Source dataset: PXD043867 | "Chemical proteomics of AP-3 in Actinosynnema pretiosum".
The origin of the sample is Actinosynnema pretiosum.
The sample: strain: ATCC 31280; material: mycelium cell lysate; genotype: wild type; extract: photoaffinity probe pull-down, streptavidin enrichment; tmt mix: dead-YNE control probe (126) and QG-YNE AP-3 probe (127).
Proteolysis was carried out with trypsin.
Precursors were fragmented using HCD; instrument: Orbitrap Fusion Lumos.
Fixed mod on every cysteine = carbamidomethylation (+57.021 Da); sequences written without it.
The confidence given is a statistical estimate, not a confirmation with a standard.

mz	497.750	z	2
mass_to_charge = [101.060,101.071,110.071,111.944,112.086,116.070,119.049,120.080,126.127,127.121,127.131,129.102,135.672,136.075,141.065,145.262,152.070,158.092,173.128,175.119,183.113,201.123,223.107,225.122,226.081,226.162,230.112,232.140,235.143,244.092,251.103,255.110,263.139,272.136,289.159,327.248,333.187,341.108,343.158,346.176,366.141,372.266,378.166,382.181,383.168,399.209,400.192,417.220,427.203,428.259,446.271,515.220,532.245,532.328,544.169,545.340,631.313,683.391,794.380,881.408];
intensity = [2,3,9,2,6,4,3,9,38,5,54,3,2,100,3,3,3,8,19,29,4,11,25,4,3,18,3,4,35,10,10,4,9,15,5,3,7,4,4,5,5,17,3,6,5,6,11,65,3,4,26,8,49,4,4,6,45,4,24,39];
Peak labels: 101.071 [immonium Q], 112.086 [immonium R-NH3], 136.075 [immonium Y], 158.092 [y(1)-NH3], 173.128 [a(2)], 175.119 [y(1)], 183.113 [b(2)-H2O], 201.123 [b(2)], 223.107 [int(SY-CO)], 235.143 [int(YV-CO)], 244.092 [int(DQ)], 251.103 [int(SY)], 263.139 [int(YV)], 272.136 [y(2)-NH3], 289.159 [y(2)], 343.158 [int(VDQ)], 346.176 [b(3)-H2O], 378.166 [int(YVD)], 399.209 [y(3)-H2O], 400.192 [y(3)-NH3], 417.220 [y(3)], 515.220 [y(4)-NH3], 532.245 [y(4)], 631.313 [y(5)], 794.380 [y(6)], 881.408 [y(7)]
Putative IDs: {"LSYVDQNR": "confident, 99%"}
Modified residues: none
Elemental formula: C42H67N13O15
Calculated monoisotopic mass: 993.4880 Da
Matched intensity: 67%
Backbone bonds with an ion: 7 of 7
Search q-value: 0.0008
Source protein: Energy-dependent translational throttle protein EttA (ettA, A0AA45LDG1)
Protein positions: 386-393
Observed mass: 993.485 Da
Residues whose order the peaks leave open: none